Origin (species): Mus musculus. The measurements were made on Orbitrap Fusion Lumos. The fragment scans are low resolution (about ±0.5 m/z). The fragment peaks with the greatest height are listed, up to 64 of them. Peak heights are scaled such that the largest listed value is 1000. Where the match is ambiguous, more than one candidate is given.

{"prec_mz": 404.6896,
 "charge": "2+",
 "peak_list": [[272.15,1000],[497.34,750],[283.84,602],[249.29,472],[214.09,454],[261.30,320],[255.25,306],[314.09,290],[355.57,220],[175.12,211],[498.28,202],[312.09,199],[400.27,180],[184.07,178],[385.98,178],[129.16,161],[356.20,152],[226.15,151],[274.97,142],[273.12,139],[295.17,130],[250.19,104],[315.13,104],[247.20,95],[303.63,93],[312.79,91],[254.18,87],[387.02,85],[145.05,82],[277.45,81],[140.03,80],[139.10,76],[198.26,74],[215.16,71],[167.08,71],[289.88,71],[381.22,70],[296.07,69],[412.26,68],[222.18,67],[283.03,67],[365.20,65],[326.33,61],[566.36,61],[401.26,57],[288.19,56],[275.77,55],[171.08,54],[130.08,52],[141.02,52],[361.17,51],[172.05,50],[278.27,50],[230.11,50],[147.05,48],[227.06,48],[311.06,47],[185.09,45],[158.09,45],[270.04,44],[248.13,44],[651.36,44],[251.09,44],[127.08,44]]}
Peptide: AAAAAT(ph)PR
Reliability: 0.95
PTMs: phosphorylation on T6; Precursor mass error: +0.8 ppm; Taxon: Mus musculus; Precursor neutral mass: 807.365 Da; Residues whose order the peaks leave open: none
Peak assignments:
y2	272.15
y5-H3PO4	497.34
y5-H3PO4^2+	249.29
b3	214.09
y1	175.12
y5-H3PO4 13C	498.28
b5	356.20
y2-H2O	254.18
y1-NH3	158.09